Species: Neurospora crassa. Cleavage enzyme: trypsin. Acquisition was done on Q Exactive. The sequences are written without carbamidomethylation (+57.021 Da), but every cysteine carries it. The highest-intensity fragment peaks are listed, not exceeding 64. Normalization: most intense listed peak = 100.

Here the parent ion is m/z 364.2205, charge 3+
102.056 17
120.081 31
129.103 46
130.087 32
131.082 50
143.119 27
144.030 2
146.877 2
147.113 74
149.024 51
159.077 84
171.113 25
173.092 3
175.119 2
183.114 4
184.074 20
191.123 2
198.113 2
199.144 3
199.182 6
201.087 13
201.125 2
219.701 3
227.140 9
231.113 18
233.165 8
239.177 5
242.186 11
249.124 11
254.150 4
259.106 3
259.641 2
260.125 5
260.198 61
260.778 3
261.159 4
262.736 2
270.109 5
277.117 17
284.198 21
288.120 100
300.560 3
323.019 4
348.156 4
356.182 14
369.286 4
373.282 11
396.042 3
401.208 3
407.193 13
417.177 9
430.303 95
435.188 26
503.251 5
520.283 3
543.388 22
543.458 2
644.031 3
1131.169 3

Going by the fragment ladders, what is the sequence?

Precursor neutral mass is 1089.640 Da (m/z 364.2205, charge state 3+).

y series (read from the C-terminus; start 19.018, water plus a proton):
y1 147.113: +128.095 = K
y2 260.198: +113.085 = L/I
y3 373.282: +113.084 = L/I
y4 430.303: +57.021 = G
y5 543.388: +113.085 = L/I
Final y -> MH+: 547.26 = a gap, left open

b series read N-terminus first; origin at a proton (1.007):
b2 159.077: +158.070 = a mass that would fit A + S, or G + T
b3 288.120: +129.043 = E
b4 435.188: +147.068 = F

Across the two ladders, b 435.188 to the complement of y 543.388: 113.08 = L/I

Together the steps give [158.070 Da]EFLLGLLK, with each open stretch written as its mass. L is written for L/I.

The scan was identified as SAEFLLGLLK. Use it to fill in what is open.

- SA: calculated 158.069, observed 158.070
The peptide's calculated mass is 1089.643 Da.

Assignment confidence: almost certain, 99%
Peak labels:
| m/z | ion |
|---|---|
| 147.113 | y1 +K |
| 260.198 | y2 +L |
| 373.282 | y3 +L |
| 430.303 | y4 +G |
| 543.388 | y5 +L |
| 159.077 | b2 +SA |
| 288.120 | b3 +E |
| 435.188 | b4 +F |
| 129.103 | y1-H2O |
| 130.087 | y1-NH3 |
| 242.186 | y2-H2O |
| 270.109 | b3-H2O |
| 417.177 | b4-H2O |
| 131.082 | a2 |
| 260.125 | a3 |
| 407.193 | a4 |
| 143.119 | int(LG-CO) |
| 171.113 | int(LG) |
| 173.092 | int(AE-CO) |
| 201.087 | int(AE) |
| 233.165 | int(FL-CO) |
| 249.124 | int(EF-CO) |
| 259.106 | int(EF-H2O) |
| 261.159 | int(FL) |
| 277.117 | int(EF) |
| 284.198 | int(LLG) |
| 348.156 | int(AEF) |
| 102.056 | immonium E |
| 120.081 | immonium F |